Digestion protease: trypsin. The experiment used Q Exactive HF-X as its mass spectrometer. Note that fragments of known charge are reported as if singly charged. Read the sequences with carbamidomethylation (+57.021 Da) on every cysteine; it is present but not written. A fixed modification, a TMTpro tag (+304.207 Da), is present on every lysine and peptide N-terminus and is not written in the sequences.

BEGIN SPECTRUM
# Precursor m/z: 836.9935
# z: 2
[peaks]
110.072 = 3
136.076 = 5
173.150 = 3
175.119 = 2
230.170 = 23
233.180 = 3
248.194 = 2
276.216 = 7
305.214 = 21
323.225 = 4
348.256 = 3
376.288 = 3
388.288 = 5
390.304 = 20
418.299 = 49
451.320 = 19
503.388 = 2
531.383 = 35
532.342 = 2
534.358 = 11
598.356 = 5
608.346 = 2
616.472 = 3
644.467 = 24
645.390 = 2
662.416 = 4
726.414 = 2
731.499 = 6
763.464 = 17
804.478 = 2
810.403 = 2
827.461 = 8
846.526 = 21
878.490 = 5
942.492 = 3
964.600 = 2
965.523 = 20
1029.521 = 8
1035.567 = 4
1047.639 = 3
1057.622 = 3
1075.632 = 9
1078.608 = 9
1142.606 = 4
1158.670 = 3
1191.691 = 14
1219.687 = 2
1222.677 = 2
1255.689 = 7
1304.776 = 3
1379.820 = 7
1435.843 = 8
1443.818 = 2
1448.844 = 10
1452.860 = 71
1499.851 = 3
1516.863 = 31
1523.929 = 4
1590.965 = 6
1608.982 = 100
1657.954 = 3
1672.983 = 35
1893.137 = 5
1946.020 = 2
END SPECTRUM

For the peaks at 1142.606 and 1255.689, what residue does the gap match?
The match is leucine or isoleucine (L/I): gap 113.083, residue mass 113.084.

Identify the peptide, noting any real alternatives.
ILISDTQM(ox)K
Match probability: 99%

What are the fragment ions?
305.214,whole tag
390.304,a1
418.299,b1
451.320,y1
503.388,a2
531.383,b2
534.358,y2-CH4SO
598.356,y2
616.472,a3
644.467,b3
662.416,y3-CH4SO
726.414,y3
731.499,b4
763.464,y4-CH4SO
827.461,y4
846.526,b5
878.490,y5-CH4SO
942.492,y5
965.523,y6-CH4SO
1029.521,y6
1047.639,a7
1057.622,b7-H2O
1075.632,b7
1078.608,y7-CH4SO
1142.606,y7
1158.670,b8-CH4SO
1191.691,y8-CH4SO
1222.677,b8
1255.689,y8
1672.983,precursor

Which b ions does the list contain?
b1, b2, b3, b4, b5, b7 and b8.

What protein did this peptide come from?
Titin (TTN, A0A9F5I8Y1), residues 24932 to 24940.

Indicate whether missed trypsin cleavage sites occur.
No missed sites.